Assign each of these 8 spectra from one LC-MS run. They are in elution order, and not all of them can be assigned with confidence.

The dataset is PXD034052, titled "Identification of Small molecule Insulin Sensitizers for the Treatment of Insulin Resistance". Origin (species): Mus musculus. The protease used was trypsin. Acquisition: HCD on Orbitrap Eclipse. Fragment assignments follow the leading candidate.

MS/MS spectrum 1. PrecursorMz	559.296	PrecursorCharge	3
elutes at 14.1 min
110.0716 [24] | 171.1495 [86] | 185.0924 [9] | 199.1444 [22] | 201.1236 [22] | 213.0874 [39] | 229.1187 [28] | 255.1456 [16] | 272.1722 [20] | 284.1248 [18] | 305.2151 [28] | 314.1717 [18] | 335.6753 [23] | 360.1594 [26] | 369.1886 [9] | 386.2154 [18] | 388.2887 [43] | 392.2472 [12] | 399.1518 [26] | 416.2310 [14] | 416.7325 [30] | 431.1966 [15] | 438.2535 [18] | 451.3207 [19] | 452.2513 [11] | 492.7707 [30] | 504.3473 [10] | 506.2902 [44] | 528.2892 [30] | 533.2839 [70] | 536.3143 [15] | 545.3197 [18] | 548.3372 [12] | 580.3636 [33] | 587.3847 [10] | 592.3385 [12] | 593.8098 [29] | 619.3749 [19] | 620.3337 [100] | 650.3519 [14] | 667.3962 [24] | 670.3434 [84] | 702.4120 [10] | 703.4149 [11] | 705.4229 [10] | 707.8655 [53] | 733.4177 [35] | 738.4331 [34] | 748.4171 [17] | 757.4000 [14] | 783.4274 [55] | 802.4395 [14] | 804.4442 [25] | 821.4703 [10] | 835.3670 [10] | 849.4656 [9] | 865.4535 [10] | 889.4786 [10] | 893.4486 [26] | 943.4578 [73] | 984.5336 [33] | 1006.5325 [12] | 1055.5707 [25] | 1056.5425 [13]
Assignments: {"272.1722": "y2+", "386.2154": "y3+", "533.2839": "y4+", "670.3434": "y5+", "335.6753": "y5++", "783.4274": "y6+", "943.4578": "y7+", "1056.5425": "y8+", "392.2472": "b1+", "506.2902": "b2+", "620.3337": "b3+", "733.4177": "b4+", "893.4486": "b5+", "1006.5325": "b6+", "255.1456": "y2-NH3+", "369.1886": "y3-NH3+", "592.3385": "a3+", "705.4229": "a4+", "865.4535": "a5+", "110.0716": "Imm-H", "305.2151": "whole tag"}
Matches:
#1 (tmtpro)-SNNLC(cam)LHFNPR - 99%
Intensity explained: 42%

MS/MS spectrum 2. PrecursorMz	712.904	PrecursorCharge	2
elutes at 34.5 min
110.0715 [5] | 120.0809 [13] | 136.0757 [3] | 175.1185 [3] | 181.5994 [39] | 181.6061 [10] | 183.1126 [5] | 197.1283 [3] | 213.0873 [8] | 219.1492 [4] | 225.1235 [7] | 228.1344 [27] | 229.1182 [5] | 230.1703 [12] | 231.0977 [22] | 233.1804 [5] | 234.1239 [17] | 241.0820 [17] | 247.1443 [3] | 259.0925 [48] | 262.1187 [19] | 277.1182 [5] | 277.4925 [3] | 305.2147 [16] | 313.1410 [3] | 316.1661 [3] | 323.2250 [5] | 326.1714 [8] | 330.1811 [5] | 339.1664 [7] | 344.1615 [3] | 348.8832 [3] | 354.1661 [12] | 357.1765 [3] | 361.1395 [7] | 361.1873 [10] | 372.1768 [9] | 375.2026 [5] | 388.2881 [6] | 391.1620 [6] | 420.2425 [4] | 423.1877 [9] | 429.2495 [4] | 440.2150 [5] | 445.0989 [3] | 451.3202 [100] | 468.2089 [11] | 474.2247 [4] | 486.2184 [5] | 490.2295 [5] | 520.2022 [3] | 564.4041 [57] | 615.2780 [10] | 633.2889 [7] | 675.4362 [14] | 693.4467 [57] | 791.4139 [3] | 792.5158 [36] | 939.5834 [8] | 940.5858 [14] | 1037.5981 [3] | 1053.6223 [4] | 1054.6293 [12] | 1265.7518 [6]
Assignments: {"451.3202": "y1+", "564.4041": "y2+", "693.4467": "y3+", "792.5158": "y4+", "939.5834": "y5+", "1053.6223": "y6+", "259.0925": "b2+", "372.1768": "b3+", "486.2184": "b4+", "633.2889": "b5+", "675.4362": "y3-H2O+", "241.0820": "b2-H2O+", "354.1661": "b3-H2O+", "468.2089": "b4-H2O+", "615.2780": "b5-H2O+", "231.0977": "a2+", "219.1492": "FV-CO internal", "228.1344": "IN internal", "229.1182": "VE internal", "234.1239": "NF-CO internal", "247.1443": "FV internal", "262.1187": "NF internal", "339.1664": "EIN-H2O internal", "357.1765": "EIN internal", "361.1873": "NFV internal", "375.2026": "INF internal", "490.2295": "NFVE internal", "120.0809": "Imm-F", "305.2147": "whole tag"}
Matches:
#1 EEINFVEIK(tmtpro) - 99%
Intensity explained: 71%

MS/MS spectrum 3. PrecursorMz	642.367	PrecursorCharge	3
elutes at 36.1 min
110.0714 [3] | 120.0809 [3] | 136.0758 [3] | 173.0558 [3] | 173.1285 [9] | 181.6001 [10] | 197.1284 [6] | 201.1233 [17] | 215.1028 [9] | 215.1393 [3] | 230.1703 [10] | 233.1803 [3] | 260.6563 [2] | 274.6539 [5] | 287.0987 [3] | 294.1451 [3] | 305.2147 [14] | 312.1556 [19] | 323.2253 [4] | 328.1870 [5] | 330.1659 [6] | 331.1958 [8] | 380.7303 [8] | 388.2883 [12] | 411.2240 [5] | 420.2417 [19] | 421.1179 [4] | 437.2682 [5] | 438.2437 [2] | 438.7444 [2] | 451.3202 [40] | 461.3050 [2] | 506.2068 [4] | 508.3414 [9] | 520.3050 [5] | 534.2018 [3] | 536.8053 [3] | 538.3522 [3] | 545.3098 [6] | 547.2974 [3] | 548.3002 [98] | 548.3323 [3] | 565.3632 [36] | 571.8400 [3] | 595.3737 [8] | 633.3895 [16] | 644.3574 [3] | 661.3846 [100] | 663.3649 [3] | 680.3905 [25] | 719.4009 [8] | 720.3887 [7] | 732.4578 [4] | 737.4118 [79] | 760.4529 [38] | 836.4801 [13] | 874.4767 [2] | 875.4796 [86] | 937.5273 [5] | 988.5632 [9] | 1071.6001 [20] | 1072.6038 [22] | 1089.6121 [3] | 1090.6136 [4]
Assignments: {"451.3202": "y1+", "565.3632": "y2+", "680.3905": "y3+", "737.4118": "y4+", "836.4801": "y5+", "937.5273": "y6+", "420.2417": "b1+", "548.3002": "b2+", "661.3846": "b3+", "760.4529": "b4+", "875.4796": "b5+", "988.5632": "b6+", "1089.6121": "b7+", "548.3323": "y2-NH3+", "663.3649": "y3-NH3+", "719.4009": "y4-H2O+", "720.3887": "y4-NH3+", "644.3574": "b3-NH3+", "1071.6001": "b7-H2O+", "520.3050": "a2+", "633.3895": "a3+", "732.4578": "a4+", "173.0558": "GN(deam) internal", "173.1285": "TV-CO internal", "197.1284": "LT-H2O internal", "201.1233": "TV internal", "215.1028": "VD internal", "215.1393": "LT internal", "287.0987": "GN(deam)N internal", "312.1556": "DLT-H2O internal", "328.1870": "IVD internal", "330.1659": "DLT internal", "305.2147": "whole tag", "1072.6038": "b7-H2O+ 13C", "1090.6136": "b7+ 13C"}
Matches:
#1 (tmtpro)-DQIVDLTVGN(deam)NK(tmtpro) - 98%
Intensity explained: 84%

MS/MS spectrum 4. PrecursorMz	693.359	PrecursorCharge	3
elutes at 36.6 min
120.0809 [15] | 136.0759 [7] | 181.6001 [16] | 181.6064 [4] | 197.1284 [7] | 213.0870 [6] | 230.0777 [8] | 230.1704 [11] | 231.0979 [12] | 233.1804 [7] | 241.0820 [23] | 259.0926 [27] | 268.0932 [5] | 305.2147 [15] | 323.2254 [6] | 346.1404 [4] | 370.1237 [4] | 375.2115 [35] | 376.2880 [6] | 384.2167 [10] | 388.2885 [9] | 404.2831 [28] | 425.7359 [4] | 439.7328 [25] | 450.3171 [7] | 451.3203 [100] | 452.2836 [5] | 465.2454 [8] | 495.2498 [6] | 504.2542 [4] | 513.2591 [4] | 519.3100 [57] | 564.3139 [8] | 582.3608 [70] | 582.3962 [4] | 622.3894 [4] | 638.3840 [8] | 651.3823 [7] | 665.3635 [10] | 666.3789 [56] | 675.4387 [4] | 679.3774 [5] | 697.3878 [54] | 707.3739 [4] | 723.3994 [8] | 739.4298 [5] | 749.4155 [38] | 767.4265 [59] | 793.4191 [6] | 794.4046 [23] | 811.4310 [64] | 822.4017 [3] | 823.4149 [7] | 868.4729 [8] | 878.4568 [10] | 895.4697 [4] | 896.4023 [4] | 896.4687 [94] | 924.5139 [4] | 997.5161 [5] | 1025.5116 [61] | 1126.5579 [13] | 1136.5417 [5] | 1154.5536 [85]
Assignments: {"451.3203": "y1+", "582.3608": "y2+", "697.3878": "y3+", "811.4310": "y4+", "924.5139": "y5+", "404.2831": "b1+", "519.3100": "b2+", "666.3789": "b3+", "767.4265": "b4+", "896.4687": "b5+", "1025.5116": "b6+", "1154.5536": "b7+", "679.3774": "y3-H2O+", "793.4191": "y4-H2O+", "794.4046": "y4-NH3+", "749.4155": "b4-H2O+", "878.4568": "b5-H2O+", "1136.5417": "b7-H2O+", "376.2880": "a1+", "638.3840": "a3+", "739.4298": "a4+", "868.4729": "a5+", "997.5161": "a6+", "1126.5579": "a7+", "213.0870": "TE-H2O internal", "230.0777": "NN(deam) internal", "231.0979": "TE internal", "241.0820": "EE-H2O internal", "259.0926": "EE internal", "120.0809": "Imm-F", "305.2147": "whole tag"}
Matches:
#1 (tmtpro)-VDFTEEEINN(deam)MK(tmtpro) - 98%
Intensity explained: 79%

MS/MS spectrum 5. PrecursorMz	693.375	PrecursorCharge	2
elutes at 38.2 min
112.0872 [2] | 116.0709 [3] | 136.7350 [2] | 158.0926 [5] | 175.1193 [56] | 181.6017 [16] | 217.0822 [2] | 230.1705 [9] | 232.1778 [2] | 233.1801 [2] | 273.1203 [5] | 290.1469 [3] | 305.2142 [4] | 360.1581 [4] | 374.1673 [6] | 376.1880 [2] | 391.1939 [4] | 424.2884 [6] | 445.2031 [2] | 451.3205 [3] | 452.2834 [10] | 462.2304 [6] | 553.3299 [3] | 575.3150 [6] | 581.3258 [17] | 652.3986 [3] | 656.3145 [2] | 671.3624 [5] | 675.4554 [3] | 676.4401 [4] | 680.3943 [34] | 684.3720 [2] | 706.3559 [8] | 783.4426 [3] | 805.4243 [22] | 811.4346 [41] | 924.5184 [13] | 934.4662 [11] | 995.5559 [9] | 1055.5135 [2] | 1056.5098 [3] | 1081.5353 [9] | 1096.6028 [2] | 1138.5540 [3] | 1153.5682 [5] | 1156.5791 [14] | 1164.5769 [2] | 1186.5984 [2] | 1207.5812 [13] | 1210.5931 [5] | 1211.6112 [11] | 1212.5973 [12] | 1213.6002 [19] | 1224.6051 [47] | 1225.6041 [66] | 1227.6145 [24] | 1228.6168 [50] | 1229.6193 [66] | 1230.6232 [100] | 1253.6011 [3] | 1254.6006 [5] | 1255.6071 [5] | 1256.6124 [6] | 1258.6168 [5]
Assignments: {"175.1193": "y1+", "290.1469": "y2+", "391.1939": "y3+", "462.2304": "y4+", "575.3150": "y5+", "706.3559": "y6+", "805.4243": "y7+", "934.4662": "y8+", "452.2834": "b1+", "581.3258": "b2+", "680.3943": "b3+", "811.4346": "b4+", "924.5184": "b5+", "995.5559": "b6+", "1096.6028": "b7+", "158.0926": "y1-NH3+", "273.1203": "y2-NH3+", "374.1673": "y3-NH3+", "445.2031": "y4-NH3+", "424.2884": "a1+", "553.3299": "a2+", "652.3986": "a3+", "783.4426": "a4+", "684.3720": "precursor-H2O++", "360.1581": "EVM internal", "112.0872": "Imm-R-NH3", "305.2142": "whole tag"}
Matches:
#1 (tmtpro)-FEVMLATDR - 99%
Intensity explained: 35%

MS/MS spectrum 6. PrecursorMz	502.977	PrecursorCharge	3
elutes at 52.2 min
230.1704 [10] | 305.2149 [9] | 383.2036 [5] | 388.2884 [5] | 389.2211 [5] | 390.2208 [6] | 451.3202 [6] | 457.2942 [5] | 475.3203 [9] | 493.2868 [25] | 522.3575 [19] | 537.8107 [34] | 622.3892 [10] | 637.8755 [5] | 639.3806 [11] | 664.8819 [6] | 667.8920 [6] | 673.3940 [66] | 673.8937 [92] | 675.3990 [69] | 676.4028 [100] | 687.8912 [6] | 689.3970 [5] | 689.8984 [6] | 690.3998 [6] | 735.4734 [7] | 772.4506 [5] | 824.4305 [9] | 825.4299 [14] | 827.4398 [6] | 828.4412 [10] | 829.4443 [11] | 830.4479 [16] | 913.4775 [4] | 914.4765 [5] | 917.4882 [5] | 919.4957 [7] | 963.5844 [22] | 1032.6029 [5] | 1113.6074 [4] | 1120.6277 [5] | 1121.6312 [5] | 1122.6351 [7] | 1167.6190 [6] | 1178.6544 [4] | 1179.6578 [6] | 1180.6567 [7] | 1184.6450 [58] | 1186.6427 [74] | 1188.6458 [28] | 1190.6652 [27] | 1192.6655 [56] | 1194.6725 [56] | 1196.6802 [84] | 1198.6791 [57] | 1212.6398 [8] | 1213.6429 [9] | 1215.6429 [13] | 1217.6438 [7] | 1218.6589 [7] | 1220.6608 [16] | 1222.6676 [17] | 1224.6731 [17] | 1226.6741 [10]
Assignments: {"451.3202": "y1+", "522.3575": "y2+", "772.4506": "y4+", "1032.6029": "y6+", "475.3203": "b2+", "622.3892": "b3+", "735.4734": "b4+", "305.2149": "whole tag"}
Matches:
#1 (tmtpro)-GLFIIDAK(tmtpro) with a sodium ion in place of a proton (+21.982 Da); the site is not settled - 40%

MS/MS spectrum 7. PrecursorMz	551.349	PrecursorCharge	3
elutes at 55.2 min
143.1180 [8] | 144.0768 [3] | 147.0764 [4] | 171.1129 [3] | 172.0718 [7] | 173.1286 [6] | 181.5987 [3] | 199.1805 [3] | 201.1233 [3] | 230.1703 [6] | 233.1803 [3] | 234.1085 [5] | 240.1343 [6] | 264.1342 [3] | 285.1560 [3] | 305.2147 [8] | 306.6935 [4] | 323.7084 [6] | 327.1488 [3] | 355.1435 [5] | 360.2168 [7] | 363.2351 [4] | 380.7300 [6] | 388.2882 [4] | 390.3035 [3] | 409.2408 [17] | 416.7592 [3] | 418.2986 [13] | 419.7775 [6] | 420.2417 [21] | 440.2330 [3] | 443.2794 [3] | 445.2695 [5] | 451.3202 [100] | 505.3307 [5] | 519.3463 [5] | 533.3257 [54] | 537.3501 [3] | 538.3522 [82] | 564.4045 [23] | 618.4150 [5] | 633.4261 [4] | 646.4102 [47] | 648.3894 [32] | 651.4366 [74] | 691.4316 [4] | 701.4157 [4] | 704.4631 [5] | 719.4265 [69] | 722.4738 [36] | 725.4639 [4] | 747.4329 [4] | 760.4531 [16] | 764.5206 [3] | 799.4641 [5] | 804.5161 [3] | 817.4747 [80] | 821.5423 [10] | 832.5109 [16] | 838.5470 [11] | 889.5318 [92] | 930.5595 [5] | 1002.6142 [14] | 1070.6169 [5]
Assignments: {"451.3202": "y1+", "564.4045": "y2+", "651.4366": "y3+", "722.4738": "y4+", "420.2417": "b1+", "533.3257": "b2+", "646.4102": "b3+", "760.4531": "b4+", "817.4747": "b5+", "930.5595": "b6+", "633.4261": "y3-H2O+", "704.4631": "y4-H2O+", "799.4641": "b5-H2O+", "1070.6169": "b8-H2O+", "505.3307": "a2+", "618.4150": "a3+", "143.1180": "GI-CO internal", "144.0768": "NG-CO internal", "171.1129": "GI internal", "172.0718": "NG internal", "173.1286": "SL-CO internal", "201.1233": "SL internal", "285.1560": "ING internal", "305.2147": "whole tag"}
Matches:
#1 (tmtpro)-DLINGIASLK(tmtpro) - 99%
Intensity explained: 52%

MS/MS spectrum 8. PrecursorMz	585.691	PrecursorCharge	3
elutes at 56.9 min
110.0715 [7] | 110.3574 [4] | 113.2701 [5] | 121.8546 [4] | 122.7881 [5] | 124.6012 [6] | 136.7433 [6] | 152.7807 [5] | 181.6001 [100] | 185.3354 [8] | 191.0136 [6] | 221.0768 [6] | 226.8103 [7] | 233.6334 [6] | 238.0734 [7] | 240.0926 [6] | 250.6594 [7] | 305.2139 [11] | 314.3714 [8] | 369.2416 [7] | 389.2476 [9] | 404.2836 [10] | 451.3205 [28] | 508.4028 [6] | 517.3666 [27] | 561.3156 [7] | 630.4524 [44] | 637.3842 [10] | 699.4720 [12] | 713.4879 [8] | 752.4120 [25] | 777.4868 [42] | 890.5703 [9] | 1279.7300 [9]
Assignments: {"451.3205": "y1+", "637.3842": "y3+", "752.4120": "y4+", "404.2836": "b1+", "517.3666": "b2+", "630.4524": "b3+", "777.4868": "b4+", "890.5703": "b5+", "713.4879": "b4-CH4SO+", "305.2139": "whole tag"}
Matches:
#1 (tmtpro)-VIIM(ox)ILN(deam)GEK(tmtpro) - 90%
Intensity explained: 46%